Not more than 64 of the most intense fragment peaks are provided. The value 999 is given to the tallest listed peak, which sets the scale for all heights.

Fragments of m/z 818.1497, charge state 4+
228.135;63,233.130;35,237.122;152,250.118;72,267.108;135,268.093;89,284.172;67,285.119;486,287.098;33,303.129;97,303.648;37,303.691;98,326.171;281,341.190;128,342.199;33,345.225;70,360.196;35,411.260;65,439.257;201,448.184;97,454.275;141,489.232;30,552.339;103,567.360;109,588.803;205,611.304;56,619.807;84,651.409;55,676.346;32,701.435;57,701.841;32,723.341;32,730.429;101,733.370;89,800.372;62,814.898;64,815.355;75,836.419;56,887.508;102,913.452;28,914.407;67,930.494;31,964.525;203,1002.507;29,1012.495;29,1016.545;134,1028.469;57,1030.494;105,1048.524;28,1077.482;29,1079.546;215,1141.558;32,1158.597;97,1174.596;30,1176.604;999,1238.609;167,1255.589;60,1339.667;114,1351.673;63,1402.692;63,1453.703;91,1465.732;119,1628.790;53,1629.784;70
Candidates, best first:
1) NSTYPIDLIVSHM(ox)SEINYPDFSYLLGHK	0.90
PTMs: oxidation on M13
Calculated mass: 3268.5751 Da
Error: -1.6 ppm
Explained intensity: 60%
Cleavages seen: 13 of 27
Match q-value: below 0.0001
Order not shown by the fragments: N1-T3, P5-V10, S11-I16, F21-S22, H27-K28
Fragment assignments: 1176.60 y10; 285.12 b3-H2O; 326.17 PID internal; 1079.55 y9; 588.80 y10²⁺; 964.53 y8; 439.26 PIDL internal; 454.28 y4; 341.19 y3; 1339.67 y11; 567.36 y5; 552.34 PIDLI internal; 730.43 y6; 303.13 b3; 1158.60 y10-H2O; 448.18 b4-H2O; 1453.70 y12; 284.17 y2; 228.14 IN internal; 1402.69 y24²⁺; 651.41 PIDLIV internal; 342.20 IDL internal; 489.23 YPID internal; 1077.48 y18²⁺

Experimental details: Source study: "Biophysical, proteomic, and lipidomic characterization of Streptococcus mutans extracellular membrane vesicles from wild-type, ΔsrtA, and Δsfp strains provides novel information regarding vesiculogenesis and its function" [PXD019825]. Biological source: Streptococcus mutans serotype C. Conditions of this sample: material: cytoplasmic membrane; medium: Terleckyj defined medium; genotype: wild type. The protease used was trypsin. Instrument = Q Exactive HF.